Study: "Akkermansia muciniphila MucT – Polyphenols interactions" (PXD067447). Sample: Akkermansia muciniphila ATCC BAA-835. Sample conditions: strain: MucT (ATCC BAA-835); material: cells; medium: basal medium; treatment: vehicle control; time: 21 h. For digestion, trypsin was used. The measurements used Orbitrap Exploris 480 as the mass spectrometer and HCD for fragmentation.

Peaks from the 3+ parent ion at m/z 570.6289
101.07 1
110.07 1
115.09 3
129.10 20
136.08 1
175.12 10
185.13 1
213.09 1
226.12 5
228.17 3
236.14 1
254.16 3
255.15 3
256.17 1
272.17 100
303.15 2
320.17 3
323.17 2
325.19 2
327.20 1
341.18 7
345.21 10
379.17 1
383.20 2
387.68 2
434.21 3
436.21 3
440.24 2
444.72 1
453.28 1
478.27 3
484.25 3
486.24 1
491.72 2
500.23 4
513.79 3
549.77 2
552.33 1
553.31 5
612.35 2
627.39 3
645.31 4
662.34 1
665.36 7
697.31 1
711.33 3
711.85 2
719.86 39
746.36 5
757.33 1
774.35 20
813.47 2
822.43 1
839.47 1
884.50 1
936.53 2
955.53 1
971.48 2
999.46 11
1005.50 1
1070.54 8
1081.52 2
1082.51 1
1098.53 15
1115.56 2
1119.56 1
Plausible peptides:
1. YRNPNEPQVKPDPR (confidence 99%)
Modified residues: none
Elemental formula: C74H116N24O23
Matched intensity: 77%
Cleavages seen: 11 of 13
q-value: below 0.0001
Protein match: Mammalian cell entry related domain protein (Amuc_0161, B2ULW1)
Location: 313-326
Organism: Akkermansia muciniphila
Ion assignments: Q immonium = 101.07, Y immonium = 136.08, y1 = 175.12, PD internal = 213.09, PQ internal = 226.12, VK internal = 228.17, y2-H2O = 254.16, y2-NH3 = 255.15, y2 = 272.17, b2-NH3 = 303.15, b2 = 320.17, PQV internal = 325.19, KPD internal = 341.18, b6-NH3++ = 379.17, b6++ = 387.68, b3 = 434.21, b7++ = 436.21, PQVK internal = 453.28, y4 = 484.25, b8-NH3++ = 491.72, b8++ = 500.23, b9++ = 549.77, y5 = 612.35, b5 = 645.31, b11++ = 662.34, PQVKPD internal = 665.36, b12++ = 719.86, a6 = 746.36, b6-NH3 = 757.33, b6 = 774.35, y7 = 839.47, y8 = 936.53, b8 = 999.46, a9 = 1070.54, b9 = 1098.53
Likely interfering peptide: IAAAADPVKQR, 2+, precursor 570.33. Ions: b2 = 185.13, b3 = 256.17, b4 = 327.20, y5 = 627.39, y8 = 884.50, y9 = 955.53